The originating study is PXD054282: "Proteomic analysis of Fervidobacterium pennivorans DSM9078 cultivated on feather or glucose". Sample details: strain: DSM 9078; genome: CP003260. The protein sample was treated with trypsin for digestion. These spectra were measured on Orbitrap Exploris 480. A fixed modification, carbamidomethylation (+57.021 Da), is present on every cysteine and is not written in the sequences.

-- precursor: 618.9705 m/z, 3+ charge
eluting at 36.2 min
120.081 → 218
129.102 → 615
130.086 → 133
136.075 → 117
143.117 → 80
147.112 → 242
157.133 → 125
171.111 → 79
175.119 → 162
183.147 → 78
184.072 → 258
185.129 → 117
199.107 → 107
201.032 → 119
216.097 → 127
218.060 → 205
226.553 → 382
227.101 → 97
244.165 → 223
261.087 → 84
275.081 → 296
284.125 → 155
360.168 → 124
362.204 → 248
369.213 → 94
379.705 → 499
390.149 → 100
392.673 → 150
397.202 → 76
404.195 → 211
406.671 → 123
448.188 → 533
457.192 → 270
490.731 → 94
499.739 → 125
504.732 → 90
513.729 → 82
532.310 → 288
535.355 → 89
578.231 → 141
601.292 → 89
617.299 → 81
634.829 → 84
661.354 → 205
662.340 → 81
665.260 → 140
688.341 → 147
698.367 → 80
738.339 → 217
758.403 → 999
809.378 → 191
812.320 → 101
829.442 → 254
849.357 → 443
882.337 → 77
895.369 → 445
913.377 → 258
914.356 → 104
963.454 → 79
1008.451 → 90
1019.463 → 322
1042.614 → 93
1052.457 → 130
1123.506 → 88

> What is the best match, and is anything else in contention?
STDHHSFTIAPEGISQK, 99%

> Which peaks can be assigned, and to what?
120.081 Imm-F | 129.102 y(1)-H2O+ | 130.086 y(1)-NH3+ | 143.117 internal-GI-CO | 147.112 y(1)+ | 157.133 internal-IA-CO | 171.111 internal-GI | 185.129 internal-IA | 199.107 internal-PE-CO | 216.097 internal-SQ | 227.101 internal-PE | 284.125 internal-PEG | 362.204 y(3)+ | 379.705 y(7)++ | 390.149 internal-DHH | 406.671 b(7)++ | 448.188 b(8)-H2O++ | 457.192 b(8)++ | 504.732 b(9)-H2O++ | 513.729 b(9)++ | 532.310 y(5)+ | 578.231 b(5)+ | 661.354 y(6)+ | 665.260 b(6)+ | 738.339 b(14)-H2O++ | 758.403 y(7)+ | 812.320 b(7)+ | 829.442 y(8)+ | 895.369 b(8)-H2O+ | 913.377 b(8)+ | 1008.451 b(9)-H2O+

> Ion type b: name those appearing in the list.
b5, b6, b7, b8 and b9.

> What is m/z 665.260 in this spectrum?
At m/z 665.260: b(6)+, corresponding to the first 6 residues (STDHHS), charge 1+.

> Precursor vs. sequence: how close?
Using the theoretical m/z of 618.9709, one obtains an error of -0.6 ppm.